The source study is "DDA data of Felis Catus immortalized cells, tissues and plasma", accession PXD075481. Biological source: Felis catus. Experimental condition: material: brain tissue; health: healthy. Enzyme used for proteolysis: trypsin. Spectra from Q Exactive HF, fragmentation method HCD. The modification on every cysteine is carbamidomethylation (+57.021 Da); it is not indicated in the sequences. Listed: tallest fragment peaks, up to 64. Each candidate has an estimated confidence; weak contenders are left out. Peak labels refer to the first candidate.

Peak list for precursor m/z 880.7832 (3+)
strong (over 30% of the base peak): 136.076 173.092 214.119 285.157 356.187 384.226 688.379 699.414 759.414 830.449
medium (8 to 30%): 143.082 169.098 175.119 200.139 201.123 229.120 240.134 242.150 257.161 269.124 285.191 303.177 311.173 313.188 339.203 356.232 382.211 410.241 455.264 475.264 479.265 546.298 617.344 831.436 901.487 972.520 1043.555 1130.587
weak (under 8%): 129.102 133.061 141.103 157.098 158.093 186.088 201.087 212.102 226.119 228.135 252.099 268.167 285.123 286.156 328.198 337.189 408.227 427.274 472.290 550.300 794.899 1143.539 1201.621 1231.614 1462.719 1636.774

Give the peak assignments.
{"141.103": "internal AP-CO", "143.082": "b2", "158.093": "y1-NH3", "169.098": "internal AP", "173.092": "internal AT", "175.119": "y1", "214.119": "b3", "240.134": "internal APA", "242.150": "internal AAV", "257.161": "a4", "268.167": "internal VAP", "285.157": "b4", "286.156": "y3-NH3", "303.177": "y3", "311.173": "internal APAA", "313.188": "internal AAAV", "337.189": "internal APAP", "339.203": "internal AVAP", "356.232": "a5", "382.211": "internal PAAAA", "384.226": "b5", "408.227": "internal PAPAA", "455.264": "b6", "475.264": "y5", "479.265": "internal PAPAAA", "546.298": "y6", "617.344": "y7", "688.379": "y8", "759.414": "y9", "830.449": "y10", "901.487": "y11", "972.520": "y12", "1043.555": "y13", "1130.587": "y14", "1201.621": "y15", "1462.719": "y18", "1636.774": "y20"}

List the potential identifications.
AAAAVAPAPAAAASSSSSASAAAAAAAATAGAR [99%]

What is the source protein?
guanylate cyclase (GUCY1A2, A0ABI7XTN8), residues 50 to 82.

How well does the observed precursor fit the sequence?
The expected m/z is 880.7827, making the error +0.5 ppm.